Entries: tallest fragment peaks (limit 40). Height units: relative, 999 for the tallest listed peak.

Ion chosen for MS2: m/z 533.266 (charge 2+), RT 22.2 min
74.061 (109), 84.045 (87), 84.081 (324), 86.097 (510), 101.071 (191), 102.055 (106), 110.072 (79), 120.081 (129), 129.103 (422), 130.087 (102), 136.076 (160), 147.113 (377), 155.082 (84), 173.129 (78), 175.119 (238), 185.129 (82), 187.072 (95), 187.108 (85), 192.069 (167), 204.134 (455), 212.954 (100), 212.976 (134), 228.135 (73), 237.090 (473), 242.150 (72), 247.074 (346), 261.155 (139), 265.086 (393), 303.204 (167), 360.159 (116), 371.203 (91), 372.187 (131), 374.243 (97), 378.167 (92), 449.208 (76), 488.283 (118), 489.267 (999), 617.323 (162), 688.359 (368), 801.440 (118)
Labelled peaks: immonium T 74.061, immonium E-18 84.045, immonium K-17 84.081, immonium L/I 86.097, immonium Q 101.071, immonium E 102.055, y1-18 129.103, y1-17 130.087, y1 147.113, internal-LA 185.129, internal-VQ 228.135, a2 237.090, b2-18 247.074, y2 261.155, b2 265.086, b3-18 360.159, y3-18 371.203, y3-17 372.187, b3 378.167, b4 449.208, y4 488.283, y5 617.323, y6 688.359, y7 801.440
Possible sequences:
1) M[Dioxidation]TLAEVQNK (85%)
Modified residues: dioxidation on M1
Theoretical neutral mass: 1064.5172 Da
Cleavages seen: 6 of 8
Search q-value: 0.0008
Protein match: Neprilysin (MME, E1BPL8)
Neutral mass: 1064.517 Da
Order not fixed by the main ion series: M1-T2, V6-Q7

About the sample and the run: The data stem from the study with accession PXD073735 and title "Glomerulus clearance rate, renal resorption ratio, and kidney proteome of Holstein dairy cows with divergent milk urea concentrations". Organism of origin: Bos taurus. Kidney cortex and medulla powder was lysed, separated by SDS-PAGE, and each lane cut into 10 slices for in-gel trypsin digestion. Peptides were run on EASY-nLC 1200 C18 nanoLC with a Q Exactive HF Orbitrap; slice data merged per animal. Experimental condition: strain: German Holstein; material: kidney cortex and medulla; medium: total mixed ration, 15% crude protein. The sample was digested using trypsin. These spectra were measured on Q Exactive HF.